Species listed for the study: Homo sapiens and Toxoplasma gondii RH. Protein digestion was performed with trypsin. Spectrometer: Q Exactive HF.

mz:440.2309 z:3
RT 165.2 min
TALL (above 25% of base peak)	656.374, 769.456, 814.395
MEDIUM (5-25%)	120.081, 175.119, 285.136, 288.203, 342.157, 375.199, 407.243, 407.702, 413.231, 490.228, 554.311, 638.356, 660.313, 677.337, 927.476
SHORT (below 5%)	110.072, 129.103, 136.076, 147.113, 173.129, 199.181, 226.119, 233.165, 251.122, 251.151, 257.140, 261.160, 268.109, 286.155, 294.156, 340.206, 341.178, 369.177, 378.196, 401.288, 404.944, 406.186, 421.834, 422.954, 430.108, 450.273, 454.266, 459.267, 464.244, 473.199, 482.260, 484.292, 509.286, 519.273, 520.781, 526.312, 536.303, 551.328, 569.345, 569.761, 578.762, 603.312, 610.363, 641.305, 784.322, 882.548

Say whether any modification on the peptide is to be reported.
Yes, this peptide has dioxidation on W6.

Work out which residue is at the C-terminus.
That is arginine (R).

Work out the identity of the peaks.
175.119 [y1], 288.203 [y2], 459.267 [y4], 677.337 [y5], 814.395 [y6], 407.702 [y6++], 927.476 [y7], 464.244 [y7++], 520.781 [y8++], 660.313 [y5-NH3], 251.122 [a2], 110.072 [immonium H], 120.081 [immonium F]

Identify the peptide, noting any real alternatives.
MFLLHW[+31.9898]GNLR
Confidence in the match: 0.90